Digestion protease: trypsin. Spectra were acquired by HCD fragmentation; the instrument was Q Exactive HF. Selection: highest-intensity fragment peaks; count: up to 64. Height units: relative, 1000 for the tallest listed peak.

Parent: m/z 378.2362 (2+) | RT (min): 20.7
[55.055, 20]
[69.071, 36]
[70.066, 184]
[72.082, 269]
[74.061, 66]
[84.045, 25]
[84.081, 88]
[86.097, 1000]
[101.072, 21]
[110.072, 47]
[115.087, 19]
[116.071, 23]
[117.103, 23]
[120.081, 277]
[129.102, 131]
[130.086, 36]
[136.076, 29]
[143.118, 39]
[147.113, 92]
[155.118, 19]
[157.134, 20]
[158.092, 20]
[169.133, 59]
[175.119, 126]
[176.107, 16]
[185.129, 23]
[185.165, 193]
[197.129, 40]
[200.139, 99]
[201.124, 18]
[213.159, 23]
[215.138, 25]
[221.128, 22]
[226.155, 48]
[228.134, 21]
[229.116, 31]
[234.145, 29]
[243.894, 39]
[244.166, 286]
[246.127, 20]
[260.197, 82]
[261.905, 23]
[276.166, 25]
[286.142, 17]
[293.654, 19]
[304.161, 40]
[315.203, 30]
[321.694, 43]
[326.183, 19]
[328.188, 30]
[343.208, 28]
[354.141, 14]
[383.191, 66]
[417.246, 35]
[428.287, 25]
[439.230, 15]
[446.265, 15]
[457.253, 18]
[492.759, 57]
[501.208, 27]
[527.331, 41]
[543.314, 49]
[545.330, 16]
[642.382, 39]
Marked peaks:
* 147.113 = y_1
* 244.166 = y_2
* 315.203 = y_3
* 428.287 = y_4
* 543.314 = y_5
* 642.382 = y_6
* 321.694 = y_6 2+
* 213.159 = b_2
* 328.188 = b_3
* 129.102 = y_1-H2O
* 130.086 = y_1-NH3
* 226.155 = y_2-H2O
* 185.165 = a_2
* 157.134 = int(LA-CO)
* 185.129 = int(LA)
* 201.124 = int(DL-CO)
* 229.116 = int(DL)
* 70.066 = imm(P)
* 72.082 = imm(V)
* 84.081 = imm(K-NH3)
* 86.097 = imm(L/I)
Best hit: IVDLAPK (confidence 99%)
PTMs: none; Chemical formula: C35H62N8O10; Theoretical neutral mass: 754.4589 Da; Mass error: -1.4 ppm; Backbone bonds with an ion: 6 of 6; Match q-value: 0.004; Measured neutral mass: 754.458 Da